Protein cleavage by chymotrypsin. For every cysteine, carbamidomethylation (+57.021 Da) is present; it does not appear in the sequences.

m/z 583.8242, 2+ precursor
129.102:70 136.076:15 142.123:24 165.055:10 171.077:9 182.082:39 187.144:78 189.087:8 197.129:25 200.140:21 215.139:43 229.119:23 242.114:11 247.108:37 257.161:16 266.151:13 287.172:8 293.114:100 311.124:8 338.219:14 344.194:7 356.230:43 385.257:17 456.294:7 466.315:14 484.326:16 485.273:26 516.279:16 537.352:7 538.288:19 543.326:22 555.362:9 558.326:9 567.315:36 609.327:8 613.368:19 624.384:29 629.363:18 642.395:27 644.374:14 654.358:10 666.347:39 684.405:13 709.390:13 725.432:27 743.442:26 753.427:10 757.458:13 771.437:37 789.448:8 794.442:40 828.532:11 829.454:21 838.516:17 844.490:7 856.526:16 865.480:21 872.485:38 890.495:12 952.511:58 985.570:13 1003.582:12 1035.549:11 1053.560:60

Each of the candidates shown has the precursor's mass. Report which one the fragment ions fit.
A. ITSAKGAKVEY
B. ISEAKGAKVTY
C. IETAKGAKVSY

A

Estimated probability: 0.99
Labelled peaks:
293.114 y(2)-H2O
187.144 a(2)
1053.560 y(10)
952.511 y(9)
215.139 b(2)
356.230 internal GAKV
794.442 y(7)
182.082 y(1)
666.347 y(6)
197.129 b(2)-H2O
229.119 internal VE
200.140 internal AK
865.480 y(8)
538.288 y(4)
629.363 b(7)
385.257 internal KGAK
838.516 b(9)-H2O
257.161 internal AKG
856.526 b(9)
136.076 imm(Y)
985.570 b(10)
757.458 b(8)
828.532 a(9)
1035.549 y(10)-H2O
558.326 b(6)
171.077 internal TS-H2O
189.087 internal TS
287.172 internal SAK
609.327 y(5)
311.124 y(2)
344.194 internal SAKG